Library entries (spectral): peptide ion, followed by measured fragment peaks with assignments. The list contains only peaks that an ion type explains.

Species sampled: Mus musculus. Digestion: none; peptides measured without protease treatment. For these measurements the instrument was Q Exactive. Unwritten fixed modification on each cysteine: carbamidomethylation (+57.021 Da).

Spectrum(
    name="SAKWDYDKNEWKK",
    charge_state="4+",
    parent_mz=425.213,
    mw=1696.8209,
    mz=[1610.787,1539.747,1522.719,1411.655,1394.630,1225.572,1110.557,947.490,832.466,704.374,687.352,686.359,590.323,588.275,473.242,461.289,275.207,159.091,159.076,147.112,136.075,130.086,129.102,102.055],
    intensity=[72,75,64,153,63,45,118,123,78,37,23,22,21,48,20,28,36,122,63,117,219,98,999,50],
    ann=["y12","y11","y11-NH3","y10","y10-NH3","y9","y8","y7","y6","y5","y5-NH3","y5-H2O","y4","b5","b4","y3","y2","imm. W","b2","y1","imm. Y","y1-NH3","y1-H2O","imm. E"]
)
Probability correct: 99%

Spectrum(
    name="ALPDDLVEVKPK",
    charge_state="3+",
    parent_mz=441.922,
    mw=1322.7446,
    mz=[1139.628,1121.620,1042.574,927.550,812.524,699.439,669.306,600.371,582.361,540.266,471.330,457.232,372.260,344.144,328.183,328.113,244.165,226.154,185.128,157.133,147.112,130.086,129.102,102.055],
    intensity=[616,46,130,104,46,195,78,295,107,104,151,89,117,53,62,489,418,164,209,748,99,62,999,114],
    ann=["y10","y10-H2O","y9","y8","y7","y6","int PDDLVE","y5","y5-H2O","int PDDLV","y4","int DLVE","y3","int DDL","int DLV","int PDD","y2","y2-H2O","b2","a2","y1","y1-NH3","y1-H2O","imm. E"]
)
Probability correct: 99%

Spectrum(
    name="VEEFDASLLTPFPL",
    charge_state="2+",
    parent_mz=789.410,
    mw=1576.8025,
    mz=[1087.528,873.397,778.326,760.312,691.293,620.256,574.324,521.187,473.276,463.180,406.160,392.144,376.223,374.135,358.162,346.176,334.140,277.118,263.102,245.128,235.108,229.155,229.122,217.134,201.123,199.108,171.112,120.081],
    intensity=[14,20,14,17,14,16,61,18,84,12,12,17,54,18,33,39,18,140,17,57,12,999,61,63,51,16,11,69],
    ann=["b10-H2O","b8-H2O","b7","b7-H2O","b6","b5","y5","int EEFD","y4","int EFDA","int EEF","int EFD","y3","int EFD-H2O","b3","int TPF","int FDA","int EF","int FD","int PF","int FD-CO","y2","b2","int PF-CO","a2","int TP","int TP-CO","imm. F"]
)
Probability correct: 99%

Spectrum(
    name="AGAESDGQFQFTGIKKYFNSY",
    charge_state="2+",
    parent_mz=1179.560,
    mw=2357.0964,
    mz=[2358.102,2230.032,2160.016,2089.984,2072.968,2029.953,1975.950,1942.916,1827.896,1642.828,1495.755,1478.738,1367.698,1350.671,1220.619,1203.615,1119.581,949.475,906.440,863.347,821.377,716.280,699.261,588.225,570.211,531.201,513.194,329.145,311.137,258.107,200.102,136.075,129.065,120.081],
    intensity=[999,22,33,69,18,58,40,36,60,26,24,15,39,16,24,19,41,70,21,23,57,28,20,16,15,26,24,26,19,15,35,23,27,33],
    ann=["prec","y19","b20-NH3","b19","b19-NH3","y17","b18","y16","y15","y13","y12","y12-NH3","y11","y11-NH3","y10","y10-NH3","y9","y7","b17-NH3++","b9","y6","b8","b8-NH3","b7","b7-H2O","b6","b6-H2O","b4","b4-H2O","int GAE","b3","imm. Y","b2","imm. F"]
)
Probability correct: 99%

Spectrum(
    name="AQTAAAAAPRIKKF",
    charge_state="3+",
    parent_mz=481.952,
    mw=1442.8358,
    mz=[1354.799,1143.704,1072.658,1001.629,930.585,859.546,788.512,622.875,614.366,294.180,244.128,226.118,214.117,183.076,166.086,120.081,101.071],
    intensity=[218,360,999,592,692,308,569,405,390,234,312,222,194,526,208,639,264],
    ann=["y13-H2O","y11","y10","y9","y8","y7","y6","y12++","y12-NH3++","y2","int TAA","int TAA-H2O","int AAA","b2-NH3","y1","imm. F","imm. Q"]
)
Probability correct: 99%